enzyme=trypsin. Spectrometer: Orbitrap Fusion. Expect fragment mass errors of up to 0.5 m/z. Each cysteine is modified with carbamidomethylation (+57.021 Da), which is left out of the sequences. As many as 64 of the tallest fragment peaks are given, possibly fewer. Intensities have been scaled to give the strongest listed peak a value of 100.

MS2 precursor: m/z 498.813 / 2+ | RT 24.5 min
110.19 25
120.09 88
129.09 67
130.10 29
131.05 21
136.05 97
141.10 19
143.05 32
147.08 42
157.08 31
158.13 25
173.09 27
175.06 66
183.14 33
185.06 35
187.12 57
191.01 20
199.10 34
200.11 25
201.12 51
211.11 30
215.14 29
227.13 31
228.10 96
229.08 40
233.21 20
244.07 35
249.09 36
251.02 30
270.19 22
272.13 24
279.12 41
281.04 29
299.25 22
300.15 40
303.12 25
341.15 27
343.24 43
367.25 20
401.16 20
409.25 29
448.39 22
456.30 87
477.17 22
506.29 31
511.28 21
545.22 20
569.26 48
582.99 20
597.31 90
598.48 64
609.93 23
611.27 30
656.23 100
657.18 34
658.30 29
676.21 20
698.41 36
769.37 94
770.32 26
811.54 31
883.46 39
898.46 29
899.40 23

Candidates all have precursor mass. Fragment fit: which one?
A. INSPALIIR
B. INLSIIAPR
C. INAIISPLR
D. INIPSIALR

Option B: INLSIIAPR.

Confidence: 99%
Ions assigned: y_1 = 175.06; y_2 = 272.13; y_3 = 343.24; y_4 = 456.30; y_5 = 569.26; y_6 = 656.23; y_7 = 769.37; y_8 = 883.46; b_2 = 228.10; b_3 = 341.15; y_1-H2O = 157.08; b_2-NH3 = 211.11; y_6 isotope = 657.18; y_7 isotope = 770.32